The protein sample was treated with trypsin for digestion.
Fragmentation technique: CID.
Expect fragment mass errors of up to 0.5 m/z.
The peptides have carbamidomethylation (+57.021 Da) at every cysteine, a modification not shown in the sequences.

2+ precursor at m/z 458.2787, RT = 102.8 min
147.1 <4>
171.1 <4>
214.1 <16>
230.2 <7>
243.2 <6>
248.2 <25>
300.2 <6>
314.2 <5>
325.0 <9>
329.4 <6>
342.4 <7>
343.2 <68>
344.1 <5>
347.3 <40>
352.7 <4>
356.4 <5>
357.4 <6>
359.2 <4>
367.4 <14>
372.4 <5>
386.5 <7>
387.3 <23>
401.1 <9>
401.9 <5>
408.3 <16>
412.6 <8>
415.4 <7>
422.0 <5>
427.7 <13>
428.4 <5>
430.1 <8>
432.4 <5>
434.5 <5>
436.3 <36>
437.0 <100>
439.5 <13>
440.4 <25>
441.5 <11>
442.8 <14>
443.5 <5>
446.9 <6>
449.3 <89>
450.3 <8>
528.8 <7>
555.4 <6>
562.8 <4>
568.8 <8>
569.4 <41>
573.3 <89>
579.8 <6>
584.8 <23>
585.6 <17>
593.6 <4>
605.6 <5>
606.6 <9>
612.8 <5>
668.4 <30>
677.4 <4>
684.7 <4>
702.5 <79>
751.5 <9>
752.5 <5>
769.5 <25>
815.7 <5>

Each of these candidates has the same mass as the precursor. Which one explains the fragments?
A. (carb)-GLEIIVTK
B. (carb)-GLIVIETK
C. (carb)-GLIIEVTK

A
Matched b and y ions stand at 13 for A, 8 for B and 11 for C.

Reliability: probable
Annotated peaks: 214.1 = b2 | 230.2 = y2-H2O | 248.2 = y2 | 343.2 = b3 | 347.3 = y3 | 408.3 = y7++ | 449.3 = parent-H2O++ | 555.4 = y5-H2O | 569.4 = b5 | 573.3 = y5 | 668.4 = b6 | 702.5 = y6 | 751.5 = b7-H2O | 752.5 = b7-H2O isotope | 769.5 = b7 | 815.7 = y7